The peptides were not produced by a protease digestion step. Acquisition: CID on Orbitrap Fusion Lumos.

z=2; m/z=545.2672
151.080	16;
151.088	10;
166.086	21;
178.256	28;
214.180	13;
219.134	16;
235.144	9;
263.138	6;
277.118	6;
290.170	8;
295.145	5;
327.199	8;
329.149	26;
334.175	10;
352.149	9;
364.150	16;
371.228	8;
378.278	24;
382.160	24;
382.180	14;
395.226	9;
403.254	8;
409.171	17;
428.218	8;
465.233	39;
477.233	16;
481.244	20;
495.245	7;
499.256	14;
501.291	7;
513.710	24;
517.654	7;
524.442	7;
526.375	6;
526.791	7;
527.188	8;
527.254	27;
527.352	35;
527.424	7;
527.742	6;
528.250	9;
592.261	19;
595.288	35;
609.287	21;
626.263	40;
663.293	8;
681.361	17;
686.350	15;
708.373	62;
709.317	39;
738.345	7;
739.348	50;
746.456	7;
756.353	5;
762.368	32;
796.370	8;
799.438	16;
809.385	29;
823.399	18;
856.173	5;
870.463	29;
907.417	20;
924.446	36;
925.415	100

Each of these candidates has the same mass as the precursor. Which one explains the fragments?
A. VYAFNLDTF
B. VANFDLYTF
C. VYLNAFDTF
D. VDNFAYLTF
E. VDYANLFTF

Answer: A

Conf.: 0.99
Ion assignments: 166.086: y1; 235.144: a2; 263.138: b2; 334.175: b3; 364.150: y3-H2O; 382.160: y3; 477.233: y4-H2O; 481.244: b4; 495.245: y4; 592.261: y5-NH3; 595.288: b5; 609.287: y5; 708.373: b6; 738.345: y6-H2O; 756.353: y6; 809.385: y7-H2O; 823.399: b7; 907.417: b8-NH3; 924.446: b8
Probable second peptide in the scan: FFSPM[+15.9949]LGEF, 2+, precursor 545.75. Ions: 295.145: b2; 352.149: y3; 465.233: y4; 626.263: b5; 709.317: y6; 739.348: b6; 796.370: b7; 925.415: b8